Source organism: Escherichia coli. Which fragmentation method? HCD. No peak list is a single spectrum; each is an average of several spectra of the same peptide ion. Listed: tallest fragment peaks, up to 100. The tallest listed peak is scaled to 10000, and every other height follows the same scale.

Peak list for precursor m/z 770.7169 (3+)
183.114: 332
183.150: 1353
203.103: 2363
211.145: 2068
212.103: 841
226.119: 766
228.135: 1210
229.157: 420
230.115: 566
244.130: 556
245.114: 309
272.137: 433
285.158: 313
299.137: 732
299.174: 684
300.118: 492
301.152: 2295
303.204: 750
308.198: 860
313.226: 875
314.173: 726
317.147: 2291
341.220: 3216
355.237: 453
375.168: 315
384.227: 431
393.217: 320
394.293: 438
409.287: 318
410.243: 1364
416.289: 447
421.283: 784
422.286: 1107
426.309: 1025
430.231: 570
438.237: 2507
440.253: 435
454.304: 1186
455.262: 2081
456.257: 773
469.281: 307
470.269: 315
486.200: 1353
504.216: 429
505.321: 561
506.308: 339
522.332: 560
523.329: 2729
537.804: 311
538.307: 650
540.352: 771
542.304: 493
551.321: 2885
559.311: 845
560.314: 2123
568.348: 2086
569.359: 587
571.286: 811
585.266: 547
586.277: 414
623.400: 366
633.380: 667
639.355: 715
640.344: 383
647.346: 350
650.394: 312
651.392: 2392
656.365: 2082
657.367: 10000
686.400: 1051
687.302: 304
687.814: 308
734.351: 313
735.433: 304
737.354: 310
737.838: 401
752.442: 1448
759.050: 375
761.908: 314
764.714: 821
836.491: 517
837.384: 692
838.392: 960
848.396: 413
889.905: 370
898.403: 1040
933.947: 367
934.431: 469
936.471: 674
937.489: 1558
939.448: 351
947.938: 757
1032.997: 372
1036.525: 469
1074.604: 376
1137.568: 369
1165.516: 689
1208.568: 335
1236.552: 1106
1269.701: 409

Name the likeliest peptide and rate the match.
1) RADIDYNTSEAHTTYGVIGVK, 99%

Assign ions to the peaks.
1236.552  b11
898.403  b16 2+
764.714  prec-H2O 3+
571.286  b5
456.257  b4
947.938  b17 2+
303.204  y3
1165.516  b10
836.491  y8
416.289  y4
229.157  y2-NH3
848.396  b7
737.838  b13 2+
1074.604  y10
1032.997  b19 2+
1208.568  a11
734.351  b6
537.804  y10 2+
687.814  b12 2+ iso1
687.302  b12 2+

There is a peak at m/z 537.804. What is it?
That's y10 2+ at m/z 537.804, in other words the last 10 residues (HTTYGVIGVK), charge 2+.